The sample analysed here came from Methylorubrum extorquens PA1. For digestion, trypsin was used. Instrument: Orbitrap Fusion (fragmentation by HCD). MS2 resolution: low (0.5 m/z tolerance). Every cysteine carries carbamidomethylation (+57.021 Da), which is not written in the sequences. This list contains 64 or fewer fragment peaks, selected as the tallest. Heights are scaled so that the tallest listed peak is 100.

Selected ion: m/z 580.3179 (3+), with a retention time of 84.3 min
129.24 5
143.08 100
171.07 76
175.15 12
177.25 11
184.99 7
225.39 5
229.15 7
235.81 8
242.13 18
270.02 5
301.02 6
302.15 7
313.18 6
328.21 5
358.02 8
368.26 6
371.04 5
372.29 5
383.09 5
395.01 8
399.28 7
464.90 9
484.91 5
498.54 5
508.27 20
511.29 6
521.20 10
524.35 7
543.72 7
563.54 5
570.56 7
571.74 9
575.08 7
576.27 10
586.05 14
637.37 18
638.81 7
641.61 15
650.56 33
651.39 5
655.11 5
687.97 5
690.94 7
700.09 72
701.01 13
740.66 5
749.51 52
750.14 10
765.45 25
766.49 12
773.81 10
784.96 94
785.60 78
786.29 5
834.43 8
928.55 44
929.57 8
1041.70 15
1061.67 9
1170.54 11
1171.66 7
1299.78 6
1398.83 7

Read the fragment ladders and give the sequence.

Since the precursor at m/z 580.3179 has charge 3+, its neutral mass is 1737.932 Da.

y fragments, read from the C-terminus, starting with one water and one proton (19.018):
y1 175.15: +156.13 = R
y ion 508.27: +333.12 = a gap that fits F + W, or M(+15.99) + W (order open)
y ion 637.37: +129.10 = E
y ion 765.45: +128.08 = K/Q
y ion 928.55: +163.10 = Y
y ion 1041.70: +113.15 = L/I
y ion 1170.54: +128.84 = E
y ion 1299.78: +129.24 = E
y ion 1398.83: +99.05 = V
From: last y ion; to: whole peptide (MH+); difference: 340.11 = residues not identified by this step

b series, N-terminal end first, starting from the mass of a proton (1.007):
b2 171.07: +170.06 = a gap that fits A + V, or G + L/I (order open)
b3 242.13: +71.06 = A

Between the cleavages of b 242.13 and y 1398.83, by the precursor mass: 98.99 = V

What the steps support is [170.06]AVVEELY(K/Q)E[333.12]R; they leave the rest open. L stands for leucine or isoleucine, which have the same mass.

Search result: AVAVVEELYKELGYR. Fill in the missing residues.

The gap of 170.06 is AV, calculated 170.106.
The gap of 333.12 is LGY, calculated 333.169.
Its calculated mass is 1737.930 Da, and the precursor gives 1737.932.

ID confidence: confident, 99%
Assignments:
mz,ion
175.15,y1
508.27,y4
637.37,y5
765.45,y6
928.55,y7
464.90,y7++
1041.70,y8
521.20,y8++
1170.54,y9
586.05,y9++
1299.78,y10
650.56,y10++
1398.83,y11
700.09,y11++
749.51,y12++
784.96,y13++
834.43,y14++
171.07,b2
242.13,b3
690.94,y11-H2O++
143.08,a2
766.49,y6 iso1
929.57,y7 iso1
1171.66,y9 iso1